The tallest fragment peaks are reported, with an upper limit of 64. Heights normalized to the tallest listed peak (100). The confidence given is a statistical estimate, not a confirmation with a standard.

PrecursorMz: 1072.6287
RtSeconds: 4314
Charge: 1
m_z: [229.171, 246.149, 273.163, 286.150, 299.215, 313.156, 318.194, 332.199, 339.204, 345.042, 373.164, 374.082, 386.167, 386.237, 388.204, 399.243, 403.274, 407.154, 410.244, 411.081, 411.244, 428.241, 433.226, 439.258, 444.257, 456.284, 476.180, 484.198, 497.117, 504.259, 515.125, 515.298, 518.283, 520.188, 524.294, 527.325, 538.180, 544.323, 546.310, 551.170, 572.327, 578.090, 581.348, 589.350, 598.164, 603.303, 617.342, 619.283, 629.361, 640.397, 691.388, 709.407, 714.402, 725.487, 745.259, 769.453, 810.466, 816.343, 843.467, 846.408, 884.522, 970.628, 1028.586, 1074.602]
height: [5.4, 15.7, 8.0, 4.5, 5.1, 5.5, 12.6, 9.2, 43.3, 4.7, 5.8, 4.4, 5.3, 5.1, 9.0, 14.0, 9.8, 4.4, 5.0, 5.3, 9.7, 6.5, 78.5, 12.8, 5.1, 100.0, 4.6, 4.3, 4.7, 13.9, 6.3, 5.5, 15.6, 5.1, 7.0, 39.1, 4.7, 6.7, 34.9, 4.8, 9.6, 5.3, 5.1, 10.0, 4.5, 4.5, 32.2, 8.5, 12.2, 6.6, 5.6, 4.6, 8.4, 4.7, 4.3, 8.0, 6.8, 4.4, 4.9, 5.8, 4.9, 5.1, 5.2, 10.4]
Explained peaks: y4+ 456.284, b3+ 433.226, internal PLQ 339.204, y5+ 527.325, b4+ 546.310, b5+ 617.342, y2+ 246.149, internal VWI 399.243, y4-NH3+ 439.258, a5+ 589.350, b6+ 714.402, y6+ 640.397, internal APLQ 410.244
Ranked matches:
1. FVWIAPLQV | 99%
Mods: none; Chemical formula: C55H81N11O11; Calculated monoisotopic mass: 1071.6117 Da; Precursor mass error: +9.1 ppm; Matched intensity: 55%; Bond coverage: 5 of 8; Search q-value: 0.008; From protein: Cystic fibrosis transmembrane conductance regulator (CFTR, P13569); Organism: Homo sapiens

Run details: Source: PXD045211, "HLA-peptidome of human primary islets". Sample origin: Homo sapiens. Sample conditions: material: pancreatic islets; clinical group: non-diabetic donor; treatment: none (untreated); extract: HLA class I-bound peptides (W6/32 immunoprecipitation). The analysis was done without digesting the sample with a protease. Mass spectrometer used: timsTOF SCP.